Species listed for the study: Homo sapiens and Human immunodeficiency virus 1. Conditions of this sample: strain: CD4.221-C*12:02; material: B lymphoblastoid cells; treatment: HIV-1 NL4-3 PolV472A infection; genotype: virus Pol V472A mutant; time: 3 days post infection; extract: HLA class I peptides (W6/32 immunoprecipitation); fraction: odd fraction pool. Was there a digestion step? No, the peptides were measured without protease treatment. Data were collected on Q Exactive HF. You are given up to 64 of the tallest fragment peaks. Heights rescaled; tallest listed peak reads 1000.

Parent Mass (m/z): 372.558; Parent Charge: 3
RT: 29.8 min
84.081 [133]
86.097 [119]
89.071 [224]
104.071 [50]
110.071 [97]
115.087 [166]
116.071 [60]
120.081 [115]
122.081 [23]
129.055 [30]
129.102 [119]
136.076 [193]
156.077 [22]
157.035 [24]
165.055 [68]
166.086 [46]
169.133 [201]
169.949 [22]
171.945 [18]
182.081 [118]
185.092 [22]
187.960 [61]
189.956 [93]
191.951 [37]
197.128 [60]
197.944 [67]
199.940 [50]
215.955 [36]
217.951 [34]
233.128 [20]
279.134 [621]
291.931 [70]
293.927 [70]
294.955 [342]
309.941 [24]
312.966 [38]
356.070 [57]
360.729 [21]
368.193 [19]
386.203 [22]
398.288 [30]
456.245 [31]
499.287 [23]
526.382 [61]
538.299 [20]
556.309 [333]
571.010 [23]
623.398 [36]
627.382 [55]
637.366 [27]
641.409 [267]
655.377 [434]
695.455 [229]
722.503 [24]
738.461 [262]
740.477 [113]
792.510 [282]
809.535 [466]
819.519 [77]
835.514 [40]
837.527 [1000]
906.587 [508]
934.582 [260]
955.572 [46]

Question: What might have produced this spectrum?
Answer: RIKKDPVPY
Estimated confidence: 99%

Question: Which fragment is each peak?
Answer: 182.081 is y1; 279.134 is y2; 398.288 is b3; 526.382 is b4; 641.409 is b5; 738.461 is b6; 837.527 is b7; 934.582 is b8; 623.398 is b5-H2O; 360.729 is b6-H2O^2; 819.519 is b7-H2O; 809.535 is a7; 906.587 is a8; 84.081 is imm(K-NH3); 86.097 is imm(L/I); 136.076 is imm(Y)

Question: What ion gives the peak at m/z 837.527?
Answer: At m/z 837.527 the ion is b7, which denotes the first 7 residues (RIKKDPV), charge 1+.